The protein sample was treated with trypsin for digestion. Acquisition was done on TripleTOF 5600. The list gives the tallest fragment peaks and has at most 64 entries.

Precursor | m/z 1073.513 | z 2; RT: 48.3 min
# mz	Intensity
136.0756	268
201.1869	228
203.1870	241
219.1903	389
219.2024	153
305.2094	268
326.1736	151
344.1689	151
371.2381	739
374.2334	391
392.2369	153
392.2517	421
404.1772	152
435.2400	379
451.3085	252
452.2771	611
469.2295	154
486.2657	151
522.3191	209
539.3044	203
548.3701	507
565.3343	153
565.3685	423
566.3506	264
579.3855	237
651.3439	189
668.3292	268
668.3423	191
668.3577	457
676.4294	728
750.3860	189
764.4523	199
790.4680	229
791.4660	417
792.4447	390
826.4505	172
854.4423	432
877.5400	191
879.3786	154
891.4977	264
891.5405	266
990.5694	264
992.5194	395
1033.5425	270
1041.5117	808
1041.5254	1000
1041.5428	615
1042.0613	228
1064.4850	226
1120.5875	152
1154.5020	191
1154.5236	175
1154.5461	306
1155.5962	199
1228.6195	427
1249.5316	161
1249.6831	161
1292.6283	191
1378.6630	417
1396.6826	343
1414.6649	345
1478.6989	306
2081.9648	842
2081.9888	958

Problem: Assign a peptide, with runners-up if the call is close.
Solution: (+304.21)-SFEWGQDIESLDM(+15.99)LR
Probability: 99%

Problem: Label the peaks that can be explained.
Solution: 392.25 [b1], 435.24 [y3], 668.36 [b3], 750.39 [y6], 826.45 [a4], 854.44 [b4], 992.52 [y8], 1041.53 [p-CH4SO²⁺], 1154.55 [b7], 1228.62 [y11-CH4SO], 1292.63 [y11], 1378.66 [b9-H2O], 1396.68 [b9], 1478.70 [y12]

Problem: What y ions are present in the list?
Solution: y3, y6, y8, y11 and y12.

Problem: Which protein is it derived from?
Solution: Stress-response A/B barrel domain-containing protein (Ahy_A08g039458, A0A444Y7G3), residues 37 to 51.

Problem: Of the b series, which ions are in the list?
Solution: b1, b3, b4, b7 and b9.

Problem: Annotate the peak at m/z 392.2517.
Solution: m/z 392.2517 is due to b1, that is, the first residue (S), charge 1+.